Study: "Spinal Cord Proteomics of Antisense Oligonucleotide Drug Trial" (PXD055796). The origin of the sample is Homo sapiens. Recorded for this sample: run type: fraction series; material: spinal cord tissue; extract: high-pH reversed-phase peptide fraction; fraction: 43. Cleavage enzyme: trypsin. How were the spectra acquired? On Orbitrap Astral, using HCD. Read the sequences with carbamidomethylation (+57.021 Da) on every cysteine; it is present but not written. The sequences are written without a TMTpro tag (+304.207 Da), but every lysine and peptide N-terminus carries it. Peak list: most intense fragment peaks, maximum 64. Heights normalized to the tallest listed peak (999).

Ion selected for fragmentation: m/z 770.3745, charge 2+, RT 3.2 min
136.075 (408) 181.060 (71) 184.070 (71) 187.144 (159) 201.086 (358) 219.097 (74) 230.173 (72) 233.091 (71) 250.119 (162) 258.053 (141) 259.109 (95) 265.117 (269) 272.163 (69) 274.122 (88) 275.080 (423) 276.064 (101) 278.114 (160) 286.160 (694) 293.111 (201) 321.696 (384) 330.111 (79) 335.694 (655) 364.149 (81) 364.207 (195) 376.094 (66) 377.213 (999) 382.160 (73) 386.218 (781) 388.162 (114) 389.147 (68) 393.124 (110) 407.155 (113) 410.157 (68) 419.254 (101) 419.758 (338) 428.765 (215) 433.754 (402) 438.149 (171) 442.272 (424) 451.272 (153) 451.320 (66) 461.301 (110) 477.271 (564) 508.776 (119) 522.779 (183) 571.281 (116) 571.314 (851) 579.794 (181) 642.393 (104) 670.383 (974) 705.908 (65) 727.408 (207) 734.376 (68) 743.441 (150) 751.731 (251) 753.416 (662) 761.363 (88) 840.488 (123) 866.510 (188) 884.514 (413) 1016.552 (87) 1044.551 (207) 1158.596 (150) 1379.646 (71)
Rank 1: HEVTICNYEA, probability 0.99
Elemental formula: C60[13C]7H103N15[15N]2O22S
Calculated mass: 1538.7360 Da
Mass error: -1.0 ppm
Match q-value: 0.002
Source protein: PITH domain-containing protein 1 (PITHD1, Q9GZP4)
Protein positions: 182-191
Organism: Homo sapiens
Specificity: one end was not made by the enzyme
Residues the ladder does not order: T4-I5, E9-A10
Ions assigned:
136.075 (408) [imm. Y] 181.060 (71) [none] 184.070 (71) [none] 187.144 (159) [none] 201.086 (358) [y2-H2O] 219.097 (74) [y2] 230.173 (72) [none] 233.091 (71) [none] 250.119 (162) [none] 258.053 (141) [none] 259.109 (95) [none] 265.117 (269) [none] 272.163 (69) [none] 274.122 (88) [none] 275.080 (423) [none] 276.064 (101) [none] 278.114 (160) [none] 286.160 (694) [none] 293.111 (201) [none] 321.696 (384) [none] 330.111 (79) [none] 335.694 (655) [none] 364.149 (81) [y3-H2O] 364.207 (195) [none] 376.094 (66) [none] 377.213 (999) [none] 382.160 (73) [y3] 386.218 (781) [none] 388.162 (114) [int(ICN)] 389.147 (68) [int(NYE-H2O)] 393.124 (110) [none] 407.155 (113) [int(NYE)] 410.157 (68) [none] 419.254 (101) [none] 419.758 (338) [none] 428.765 (215) [none] 433.754 (402) [b5-H2O++] 438.149 (171) [none] 442.272 (424) [b1] 451.272 (153) [none] 451.320 (66) [none] 461.301 (110) [none] 477.271 (564) [none] 508.776 (119) [none] 522.779 (183) [b6++] 571.281 (116) [b7-NH3++] 571.314 (851) [b2] 579.794 (181) [b7++] 642.393 (104) [a3] 670.383 (974) [b3] 705.908 (65) [none] 727.408 (207) [none] 734.376 (68) [none] 743.441 (150) [none] 751.731 (251) [none] 753.416 (662) [b4-H2O] 761.363 (88) [precursor-H2O++] 840.488 (123) [none] 866.510 (188) [b5-H2O] 884.514 (413) [b5] 1016.552 (87) [a6] 1044.551 (207) [b6] 1158.596 (150) [b7] 1379.646 (71) [none]